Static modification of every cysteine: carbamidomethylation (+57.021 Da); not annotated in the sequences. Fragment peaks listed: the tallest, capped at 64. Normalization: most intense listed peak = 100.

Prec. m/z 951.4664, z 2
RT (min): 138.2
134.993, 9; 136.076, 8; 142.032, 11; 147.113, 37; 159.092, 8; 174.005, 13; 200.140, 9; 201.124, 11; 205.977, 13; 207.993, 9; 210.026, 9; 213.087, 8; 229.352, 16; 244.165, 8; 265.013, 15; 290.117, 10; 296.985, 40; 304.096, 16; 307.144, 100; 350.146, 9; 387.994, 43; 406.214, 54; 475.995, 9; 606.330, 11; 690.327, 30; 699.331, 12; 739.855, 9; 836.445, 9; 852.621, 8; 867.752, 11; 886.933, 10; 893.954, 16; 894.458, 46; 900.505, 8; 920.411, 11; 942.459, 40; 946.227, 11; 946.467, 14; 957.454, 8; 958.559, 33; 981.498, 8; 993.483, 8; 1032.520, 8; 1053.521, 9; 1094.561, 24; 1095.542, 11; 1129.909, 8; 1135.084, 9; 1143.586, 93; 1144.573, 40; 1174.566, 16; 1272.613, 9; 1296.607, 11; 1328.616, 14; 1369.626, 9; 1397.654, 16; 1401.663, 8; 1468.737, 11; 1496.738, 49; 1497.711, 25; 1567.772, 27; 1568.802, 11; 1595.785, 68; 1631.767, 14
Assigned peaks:
mz,ion
136.076,Imm-Y
147.113,y1
290.117,y2-NH3
304.096,b3
307.144,y2
406.214,y3
606.330,y5
690.327,b13-H2O 2+
699.331,b13 2+
739.855,b14-H2O 2+
893.954,y16 2+
942.459,p-H2O 2+
1296.607,b12
1397.654,b13
1468.737,y13-NH3
1595.785,b15
Top hit: N[Deamidated]MGLYGERVGAFTVVCK
Certainty: 0.85
PTMs: deamidation on N1
Calculated mass: 1900.9175 Da
Mass error: +0.4 ppm
Cleavages seen: 7 of 16
Protein's organism: Mus musculus
Neutral mass: 1900.918 Da

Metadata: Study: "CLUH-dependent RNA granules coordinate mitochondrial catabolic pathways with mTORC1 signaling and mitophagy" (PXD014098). The sample was prepared from Mus musculus. Recorded for this sample: material: primary hepatocytes; genotype: liver-specific Cluh knockout. Peptides were produced with trypsin as the protease. The mass spectrometer used was Q Exactive, with HCD as the fragmentation method.